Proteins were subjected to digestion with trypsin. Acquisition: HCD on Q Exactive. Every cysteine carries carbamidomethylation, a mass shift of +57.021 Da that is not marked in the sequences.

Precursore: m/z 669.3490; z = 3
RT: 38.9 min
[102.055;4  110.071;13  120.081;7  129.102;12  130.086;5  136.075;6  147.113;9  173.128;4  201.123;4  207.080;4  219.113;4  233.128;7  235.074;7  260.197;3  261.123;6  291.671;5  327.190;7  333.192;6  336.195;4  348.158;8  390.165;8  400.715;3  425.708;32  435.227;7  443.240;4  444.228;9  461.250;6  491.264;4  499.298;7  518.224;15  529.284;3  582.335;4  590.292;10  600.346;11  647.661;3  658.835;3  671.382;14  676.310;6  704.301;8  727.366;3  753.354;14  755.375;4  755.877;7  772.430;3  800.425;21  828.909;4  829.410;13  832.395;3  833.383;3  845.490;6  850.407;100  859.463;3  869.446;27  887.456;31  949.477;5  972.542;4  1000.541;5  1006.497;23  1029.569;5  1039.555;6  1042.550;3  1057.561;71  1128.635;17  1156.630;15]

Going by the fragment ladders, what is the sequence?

Since the precursor at m/z 669.3490 has charge 3+, its neutral mass is 2005.025 Da.

y ladder (C-terminus first), start = water + proton (19.018):
y1 147.113: +128.095 = K
y2 333.192: +186.079 = W
y3 461.250: +128.058 = Q
y4 590.292: +129.042 = E
y5 753.354: +163.062 = Y
y6 850.407: +97.053 = P
y7 949.477: +99.070 = V
y8 1006.497: +57.020 = G
MH+ exceeds the last y ion by 999.54, corresponding to residues not identified by this step

b ladder (N-terminus first), start = proton (1.007):
b 499.298: +498.291 = residues not identified by this step
b 600.346: +101.048 = T
b 671.382: +71.036 = A
b 800.425: +129.043 = E
b 887.456: +87.031 = S
b 1000.541: +113.085 = L/I
b 1057.561: +57.020 = G
b 1156.630: +99.069 = V

Combined: (498.291 Da)TAESLGVPYEQWK. These steps give only the mass of each gap. I and L are not distinguished.

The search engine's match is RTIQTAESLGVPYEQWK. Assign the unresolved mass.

498.291 Da is RTIQ, whose residues add up to 498.291.
Total: 2005.027 Da calculated, 2005.025 Da from the precursor.

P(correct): 0.99
Assigned peaks:
- 102.055: Imm-E
- 129.102: y1-H2O+
- 130.086: y1-NH3+
- 136.075: Imm-Y
- 147.113: y1+
- 173.128: SL-CO internal
- 201.123: SL internal
- 233.128: PY-CO internal
- 261.123: PY internal
- 291.671: b5-H2O++
- 327.190: b6-H2O++
- 333.192: y2+
- 336.195: b6++
- 390.165: PYE internal
- 400.715: b7++
- 425.708: y6++
- 435.227: b8-H2O++
- 443.240: y3-H2O+
- 444.228: b8++
- 461.250: y3+
- 499.298: b4+
- 518.224: PYEQ internal
- 529.284: b10++
- 582.335: b5-H2O+
- 590.292: y4+
- 600.346: b5+
- 671.382: b6+
- 704.301: PYEQW internal
- 753.354: y5+
- 772.430: a7+
- 800.425: b7+
- 828.909: b15-NH3++
- 832.395: y6-H2O+
- 833.383: y6-NH3+
- 850.407: y6+
- 859.463: a8+
- 869.446: b8-H2O+
- 887.456: b8+
- 949.477: y7+
- 972.542: a9+
- 1000.541: b9+
- 1006.497: y8+
- 1029.569: a10+
- 1039.555: b10-H2O+
- 1057.561: b10+
- 1128.635: a11+
- 1156.630: b11+